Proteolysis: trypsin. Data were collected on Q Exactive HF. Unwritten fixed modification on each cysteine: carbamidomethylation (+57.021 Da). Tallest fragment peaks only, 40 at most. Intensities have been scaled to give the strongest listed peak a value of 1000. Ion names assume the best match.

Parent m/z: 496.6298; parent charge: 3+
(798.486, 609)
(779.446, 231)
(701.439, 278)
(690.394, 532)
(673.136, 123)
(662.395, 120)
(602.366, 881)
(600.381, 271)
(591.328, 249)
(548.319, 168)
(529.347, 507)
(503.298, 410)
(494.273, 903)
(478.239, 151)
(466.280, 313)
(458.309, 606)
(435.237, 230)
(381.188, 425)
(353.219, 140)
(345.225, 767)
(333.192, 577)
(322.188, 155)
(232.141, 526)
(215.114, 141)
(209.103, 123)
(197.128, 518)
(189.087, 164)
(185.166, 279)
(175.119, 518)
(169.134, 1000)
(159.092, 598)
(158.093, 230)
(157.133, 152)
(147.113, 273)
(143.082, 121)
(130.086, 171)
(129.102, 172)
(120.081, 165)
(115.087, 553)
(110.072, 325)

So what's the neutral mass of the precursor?
1486.868 Da; that is (m/z − 1.00728) times 3.

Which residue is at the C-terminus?
K, lysine.

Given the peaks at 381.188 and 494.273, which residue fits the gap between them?
They sit 113.085 apart, and that matches leucine or isoleucine (L/I) (residue mass 113.084).

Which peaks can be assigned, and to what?
147.113	y1+
333.192	y2+
503.298	y4+
602.366	y5+
701.439	y6+
798.486	y7+
381.188	b4+
494.273	b5+
591.328	b6+
690.394	b7+
129.102	y1-H2O+
130.086	y1-NH3+
466.280	a5+
662.395	a7+
169.134	internal PV-CO
197.128	internal PV
209.103	internal AH
322.188	internal AHL
353.219	internal PVVG
110.072	Imm-H
159.092	Imm-W

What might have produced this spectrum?
ATAHLPVPVVGLWK - confident

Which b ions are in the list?
b4, b5, b6 and b7.

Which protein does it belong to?
N-acetylmannosamine-6-phosphate 2-epimerase (NMQ05_17650, A0ACD4B5P9, Microbacterium maritypicum), residues 57 to 70 (other genes whose proteins hold it: 1).

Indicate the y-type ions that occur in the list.
y1, y2, y4, y5, y6 and y7.